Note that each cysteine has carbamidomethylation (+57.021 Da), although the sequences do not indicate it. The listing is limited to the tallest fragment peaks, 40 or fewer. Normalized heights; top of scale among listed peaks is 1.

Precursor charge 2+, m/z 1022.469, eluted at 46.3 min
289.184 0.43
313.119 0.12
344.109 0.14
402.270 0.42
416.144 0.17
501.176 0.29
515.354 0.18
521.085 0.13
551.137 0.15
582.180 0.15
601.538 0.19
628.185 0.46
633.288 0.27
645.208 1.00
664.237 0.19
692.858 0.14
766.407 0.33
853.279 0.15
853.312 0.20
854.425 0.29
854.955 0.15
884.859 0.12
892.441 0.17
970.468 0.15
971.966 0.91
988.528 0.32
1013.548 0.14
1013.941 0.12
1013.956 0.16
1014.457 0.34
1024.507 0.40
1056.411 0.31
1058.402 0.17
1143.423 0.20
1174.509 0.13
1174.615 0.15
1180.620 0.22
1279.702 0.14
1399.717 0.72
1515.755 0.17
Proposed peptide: DDANNDPQWSEEQLIAAK - probable
Modified residues: none
Elemental formula: C86H130N24O34
Intensity explained: 48%
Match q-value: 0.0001
Protein: Bifunctional phosphoribosylaminoimidazole carboxylase/phosphoribosylaminoimidazole succinocarboxamide synthetase (PAICS, P22234)
Species: Homo sapiens
Order taken from the database: D1-N4, N5-D6, P7-Q8, E11-Q13, A16-K18
Fragment ions: 289.184 = y3, 402.270 = y4, 416.144 = b4, 515.354 = y5, 628.185 = b6-17, 645.208 = b6, 853.312 = b8-17, 988.528 = y9, 1013.956 = parent-17^2, 1014.457 = parent-17^2 isotope, 1056.411 = b9, 1143.423 = b10, 1174.615 = y10, 1399.717 = y12

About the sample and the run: Sample from Homo sapiens. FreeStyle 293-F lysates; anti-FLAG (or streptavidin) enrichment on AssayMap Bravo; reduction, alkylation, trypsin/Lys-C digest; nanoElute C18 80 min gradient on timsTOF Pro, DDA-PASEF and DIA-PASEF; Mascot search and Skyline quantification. Enzymatic digestion was performed using trypsin.